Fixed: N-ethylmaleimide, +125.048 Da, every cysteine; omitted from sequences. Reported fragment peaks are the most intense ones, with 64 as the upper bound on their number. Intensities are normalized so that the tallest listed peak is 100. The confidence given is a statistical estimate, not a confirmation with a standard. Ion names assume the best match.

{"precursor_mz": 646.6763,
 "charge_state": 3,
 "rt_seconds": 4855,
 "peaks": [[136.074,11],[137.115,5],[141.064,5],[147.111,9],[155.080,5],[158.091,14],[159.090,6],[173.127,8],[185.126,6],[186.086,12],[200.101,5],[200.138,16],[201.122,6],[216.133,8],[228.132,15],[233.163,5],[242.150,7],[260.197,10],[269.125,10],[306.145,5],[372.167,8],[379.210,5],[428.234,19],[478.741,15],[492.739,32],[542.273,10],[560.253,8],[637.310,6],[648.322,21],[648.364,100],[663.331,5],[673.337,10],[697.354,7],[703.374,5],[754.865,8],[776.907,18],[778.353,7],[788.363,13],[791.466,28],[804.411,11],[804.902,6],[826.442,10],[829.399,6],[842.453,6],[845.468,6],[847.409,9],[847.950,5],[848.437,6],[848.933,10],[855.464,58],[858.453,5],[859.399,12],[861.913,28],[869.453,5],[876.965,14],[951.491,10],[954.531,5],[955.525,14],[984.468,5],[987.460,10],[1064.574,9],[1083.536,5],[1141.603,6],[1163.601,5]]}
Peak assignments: y_1 = 147.111, a_2 = 158.091, b_2 = 186.086, y_2 = 260.197, b_3-H2O = 269.125, y_12(2+) = 703.374, y_13(2+) = 776.907, y_14(2+) = 826.442, y_15(2+) = 876.965, y_10 = 1163.601
Ranking:
- NATVFNKDTEQM[Oxidation]VAILK, probability 90%
Molecular formula: C84H140N22O28S
Monoisotopic mass: 1936.9928 Da
Matched intensity: 14%
Bonds covered: 7 of 16
Protein: Pre-mRNA-processing factor 19 (Prp19, Q7KLW9)
Protein positions: 246-262
Species: Drosophila melanogaster
Observed mass: 1937.007 Da

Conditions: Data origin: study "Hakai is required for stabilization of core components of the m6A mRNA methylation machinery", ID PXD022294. The sample analysed here came from Drosophila melanogaster. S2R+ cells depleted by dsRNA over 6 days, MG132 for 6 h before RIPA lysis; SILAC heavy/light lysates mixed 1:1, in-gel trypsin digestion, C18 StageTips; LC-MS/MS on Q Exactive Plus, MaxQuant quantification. Sample details: strain: S2R+; material: cells; silac mix: Hakai knockdown (heavy) vs lacZ control knockdown (light), forward. Proteins were subjected to digestion with trypsin. Data were collected with HCD fragmentation on Q Exactive Plus.